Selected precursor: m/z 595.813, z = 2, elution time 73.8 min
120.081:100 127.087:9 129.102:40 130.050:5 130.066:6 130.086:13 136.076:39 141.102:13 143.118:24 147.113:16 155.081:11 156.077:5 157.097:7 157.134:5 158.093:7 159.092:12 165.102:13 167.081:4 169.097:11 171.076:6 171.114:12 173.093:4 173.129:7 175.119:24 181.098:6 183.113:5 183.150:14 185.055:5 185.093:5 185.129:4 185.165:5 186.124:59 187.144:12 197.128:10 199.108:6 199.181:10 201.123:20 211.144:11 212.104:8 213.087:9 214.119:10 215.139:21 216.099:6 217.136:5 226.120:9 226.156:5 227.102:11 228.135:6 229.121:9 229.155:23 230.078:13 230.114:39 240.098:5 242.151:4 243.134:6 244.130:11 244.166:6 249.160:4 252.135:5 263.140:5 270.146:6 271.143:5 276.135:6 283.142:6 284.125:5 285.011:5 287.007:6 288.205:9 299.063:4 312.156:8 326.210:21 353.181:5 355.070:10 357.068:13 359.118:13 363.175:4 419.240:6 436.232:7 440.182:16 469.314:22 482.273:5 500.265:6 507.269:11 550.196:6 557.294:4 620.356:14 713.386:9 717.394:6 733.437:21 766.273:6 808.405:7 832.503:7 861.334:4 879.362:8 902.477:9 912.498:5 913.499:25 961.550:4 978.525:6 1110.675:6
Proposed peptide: NDEVLLAGFGR
Chance of being right: 99%
Calculated mass: 1189.6091 Da
Matched intensity: 22%
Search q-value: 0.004
Observed mass: 1189.611 Da
Order not fixed by the main ion series: N1-D2, G8-G10
Fragment matches:
ion	m/z
immonium F	120.081
y(1)-NH3	158.093
y(1)	175.119
b(2)	230.078
internal LAG	242.151
internal AGF	276.135
b(3)	359.118
y(4)	436.232
b(4)-H2O	440.182
y(5)	507.269
y(6)	620.356
y(7)	733.437
y(8)	832.503
y(9)	961.550

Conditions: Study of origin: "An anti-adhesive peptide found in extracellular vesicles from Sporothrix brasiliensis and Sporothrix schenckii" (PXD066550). Sample species: Sporothrix sp. The enzyme used for digestion was trypsin. Data were collected with HCD fragmentation on Orbitrap Exploris 480.